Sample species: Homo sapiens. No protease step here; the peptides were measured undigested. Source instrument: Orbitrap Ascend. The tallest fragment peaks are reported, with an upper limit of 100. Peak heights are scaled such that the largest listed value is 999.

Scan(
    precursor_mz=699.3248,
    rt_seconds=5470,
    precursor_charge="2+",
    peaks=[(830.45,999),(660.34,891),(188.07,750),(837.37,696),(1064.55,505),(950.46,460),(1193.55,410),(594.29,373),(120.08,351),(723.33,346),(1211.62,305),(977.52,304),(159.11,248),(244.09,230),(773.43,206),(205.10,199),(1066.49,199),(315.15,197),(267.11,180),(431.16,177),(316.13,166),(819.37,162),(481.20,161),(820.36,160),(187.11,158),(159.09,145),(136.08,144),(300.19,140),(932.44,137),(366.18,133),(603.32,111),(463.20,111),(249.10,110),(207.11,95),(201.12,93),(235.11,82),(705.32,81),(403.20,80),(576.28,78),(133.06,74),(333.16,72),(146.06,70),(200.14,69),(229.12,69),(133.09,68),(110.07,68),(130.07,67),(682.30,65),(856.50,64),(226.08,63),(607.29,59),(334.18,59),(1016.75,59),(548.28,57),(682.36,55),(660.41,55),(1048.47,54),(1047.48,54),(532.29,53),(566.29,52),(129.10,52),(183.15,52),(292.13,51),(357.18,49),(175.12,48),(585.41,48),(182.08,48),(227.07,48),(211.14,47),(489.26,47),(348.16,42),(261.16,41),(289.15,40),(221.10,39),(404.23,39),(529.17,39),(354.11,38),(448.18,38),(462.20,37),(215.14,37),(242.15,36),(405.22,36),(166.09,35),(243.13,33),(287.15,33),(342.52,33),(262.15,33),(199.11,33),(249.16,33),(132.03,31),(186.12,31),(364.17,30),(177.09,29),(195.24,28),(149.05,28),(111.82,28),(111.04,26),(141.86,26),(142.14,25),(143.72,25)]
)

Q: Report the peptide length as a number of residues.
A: Peptide length = 11 residues.

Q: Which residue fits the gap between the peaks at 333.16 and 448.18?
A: Observed difference: 115.02. Matching residue: aspartate (D). Residue mass: 115.03.

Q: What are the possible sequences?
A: EHVDIENIDQW
Conf.: highly likely

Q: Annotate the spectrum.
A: 837.37 is b7, 950.46 is b8, 1193.55 is b10, 594.29 is b5, 723.33 is b6, 205.10 is y1, 315.15 is y2-H2O, 267.11 is b2, 431.16 is y3-NH3, 316.13 is y2-NH3, 819.37 is b7-H2O, 481.20 is b4, 159.09 is imm. W, 932.44 is b8-H2O, 366.18 is b3, 463.20 is b4-H2O, 249.10 is b2-H2O, 705.32 is b6-H2O, 576.28 is b5-H2O, 333.16 is y2, 110.07 is imm. H, 1048.47 is b9-NH3, 1047.48 is b9-H2O, 566.29 is a5, 357.18 is IEN internal, 348.16 is b3-H2O, 448.18 is y3

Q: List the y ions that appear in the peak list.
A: y1, y2 and y3.

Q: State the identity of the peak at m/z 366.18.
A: The m/z 366.18 peak is b3, meaning the first 3 residues (EHV), charge 1+.